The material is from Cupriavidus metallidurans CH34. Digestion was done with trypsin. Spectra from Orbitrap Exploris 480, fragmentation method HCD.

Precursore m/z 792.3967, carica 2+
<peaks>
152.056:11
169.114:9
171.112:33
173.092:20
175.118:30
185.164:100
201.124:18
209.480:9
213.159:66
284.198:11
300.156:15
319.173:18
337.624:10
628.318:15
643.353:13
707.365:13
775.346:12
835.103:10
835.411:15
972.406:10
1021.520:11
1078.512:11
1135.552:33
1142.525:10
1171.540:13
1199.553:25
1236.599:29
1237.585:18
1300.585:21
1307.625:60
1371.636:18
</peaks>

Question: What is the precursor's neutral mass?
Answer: Multiplying (m/z − 1.00728) by 2 gives a neutral mass of 1582.779 Da.

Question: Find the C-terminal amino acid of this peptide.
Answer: Arginine, i.e. R.

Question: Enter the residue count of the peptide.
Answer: 15 residues.

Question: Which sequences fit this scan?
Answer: VIATGGSYQQM(ox)LSGR (prob. 0.99)

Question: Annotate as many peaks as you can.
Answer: [(175.118, "y1"), (319.173, "y3"), (835.411, "y7"), (1142.525, "y10"), (1199.553, "y11"), (1300.585, "y12"), (1371.636, "y13"), (213.159, "b2"), (284.198, "b3"), (643.353, "y6-CH4SO"), (1135.552, "y11-CH4SO"), (1236.599, "y12-CH4SO"), (185.164, "a2"), (173.092, "int(AT)"), (201.124, "int(LS)")]

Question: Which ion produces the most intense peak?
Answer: m/z 185.164 is a2: the first 2 residues (VI), charge 1+, minus CO.

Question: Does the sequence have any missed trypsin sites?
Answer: None were missed.